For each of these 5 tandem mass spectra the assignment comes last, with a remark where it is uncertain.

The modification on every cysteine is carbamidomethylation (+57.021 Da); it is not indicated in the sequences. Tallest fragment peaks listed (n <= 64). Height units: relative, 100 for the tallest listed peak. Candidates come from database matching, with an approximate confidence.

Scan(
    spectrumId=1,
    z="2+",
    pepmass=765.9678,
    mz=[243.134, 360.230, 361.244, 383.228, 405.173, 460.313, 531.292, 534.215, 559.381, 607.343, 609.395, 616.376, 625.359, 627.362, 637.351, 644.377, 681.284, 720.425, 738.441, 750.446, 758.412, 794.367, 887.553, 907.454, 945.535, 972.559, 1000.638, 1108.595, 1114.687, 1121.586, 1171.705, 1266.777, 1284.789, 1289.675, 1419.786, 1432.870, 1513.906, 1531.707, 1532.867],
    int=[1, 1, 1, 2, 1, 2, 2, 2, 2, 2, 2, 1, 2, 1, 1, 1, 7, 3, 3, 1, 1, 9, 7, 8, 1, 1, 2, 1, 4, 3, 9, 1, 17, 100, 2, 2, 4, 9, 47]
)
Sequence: VFIGNLNTLVVK[hydroxyisobutyryl]K
Confidence: good, 90%
Competing matches: nothing close
Modifications: hydroxyisobutyrylation on K12
Calculated mass: 1529.9181 Da
Error: +1.9 ppm
Identified fragments: 360.230 b3, 361.244 y2, 460.313 y3, 531.292 b5, 559.381 y4, 644.377 b6, 758.412 b7, 887.553 y7, 972.559 b9, 1000.638 y8, 1114.687 y9, 1171.705 y10, 1266.777 y11-H2O, 1284.789 y11

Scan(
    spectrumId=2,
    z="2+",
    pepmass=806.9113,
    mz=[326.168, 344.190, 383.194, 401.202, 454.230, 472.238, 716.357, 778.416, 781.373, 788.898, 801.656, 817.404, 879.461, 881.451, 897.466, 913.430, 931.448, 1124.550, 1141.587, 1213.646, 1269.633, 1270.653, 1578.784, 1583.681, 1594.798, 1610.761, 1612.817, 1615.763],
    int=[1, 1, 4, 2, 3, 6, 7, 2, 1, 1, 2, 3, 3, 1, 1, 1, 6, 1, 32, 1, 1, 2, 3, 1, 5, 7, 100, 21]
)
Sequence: EK[hydroxyisobutyryl]GAPLNTPVTEDR
Confidence: tentative, 40%
Competing matches: nothing close
Identified fragments: 326.168 b2-H2O, 383.194 b3-H2O, 401.202 b3, 454.230 b4-H2O, 472.238 b4, 716.357 y6, 778.416 b7-H2O, 817.404 y7, 879.461 b8-H2O, 897.466 b8, 913.430 y8-H2O, 931.448 y8, 1124.550 y10-NH3, 1141.587 y10, 1269.633 y12, 1612.817 parent

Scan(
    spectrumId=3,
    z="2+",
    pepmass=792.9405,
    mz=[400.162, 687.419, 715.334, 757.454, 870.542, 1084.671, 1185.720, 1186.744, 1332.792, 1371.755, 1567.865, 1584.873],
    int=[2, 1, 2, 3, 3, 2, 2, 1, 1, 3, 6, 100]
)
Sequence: DHFTK[hydroxyisobutyryl]LAVEAVLR
Confidence: tentative, 40%
Competing matches: nothing close
Identified fragments: 400.162 b3, 715.334 b5, 757.454 y7, 870.542 y8, 1084.671 y9, 1185.720 y10, 1332.792 y11, 1584.873 parent

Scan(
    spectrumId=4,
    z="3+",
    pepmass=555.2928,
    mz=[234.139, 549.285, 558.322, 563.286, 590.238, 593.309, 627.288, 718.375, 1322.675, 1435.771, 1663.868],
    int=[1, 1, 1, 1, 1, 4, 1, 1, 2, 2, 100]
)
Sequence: DLLHPSPEEEK[hydroxyisobutyryl]RK
Confidence: speculative, 30%
Competing matches: DLLHPSPEEEKRK[hydroxyisobutyryl], speculative, 5%
Identified fragments for the first candidate: 549.285 parent-H2O+++, 593.309 y9++, 718.375 y11++, 1322.675 y10, 1435.771 y11, 1663.868 parent

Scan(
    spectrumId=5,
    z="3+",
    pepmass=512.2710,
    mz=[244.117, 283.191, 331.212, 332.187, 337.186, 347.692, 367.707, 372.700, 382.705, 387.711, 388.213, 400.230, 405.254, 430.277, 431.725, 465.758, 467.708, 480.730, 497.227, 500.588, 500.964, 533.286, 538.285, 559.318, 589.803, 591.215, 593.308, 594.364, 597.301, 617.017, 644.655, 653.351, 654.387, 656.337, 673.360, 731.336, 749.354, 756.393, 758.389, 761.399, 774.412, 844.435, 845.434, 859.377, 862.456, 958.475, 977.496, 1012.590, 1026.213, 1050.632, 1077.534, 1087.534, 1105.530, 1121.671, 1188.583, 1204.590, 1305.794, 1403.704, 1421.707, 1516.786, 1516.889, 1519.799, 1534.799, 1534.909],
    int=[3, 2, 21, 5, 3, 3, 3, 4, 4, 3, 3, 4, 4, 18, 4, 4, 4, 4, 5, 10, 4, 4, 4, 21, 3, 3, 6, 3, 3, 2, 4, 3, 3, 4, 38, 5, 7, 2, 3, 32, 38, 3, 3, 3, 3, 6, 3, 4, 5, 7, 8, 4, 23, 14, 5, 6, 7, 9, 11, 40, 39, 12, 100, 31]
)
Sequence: IDIHNPATNEVVGR
Confidence: firm, 99%
Competing matches: nothing close
Modifications: none
Calculated mass: 1533.7900 Da
Error: +0.8 ppm
Identified fragments: 331.212 y3, 337.186 y6++, 387.711 y7++, 430.277 y4, 431.725 b8++, 559.318 y5, 593.308 b5, 597.301 y11++, 656.337 y6-NH3, 673.360 y6, 756.393 y7-H2O, 761.399 b7, 774.412 y7, 844.435 b8-H2O, 845.434 y8, 862.456 b8, 958.475 b9-H2O, 1077.534 a10, 1087.534 b10-H2O, 1105.530 b10, 1204.590 b11, 1403.704 y13-H2O, 1421.707 y13, 1534.799 parent

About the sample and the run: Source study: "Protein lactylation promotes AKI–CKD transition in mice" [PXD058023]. The biological source of the sample is Mus musculus. Digested with trypsin. Instrument used: timsTOF Pro. Processing: isotope clusters collapsed and converted to charge 1; other peaks left as measured.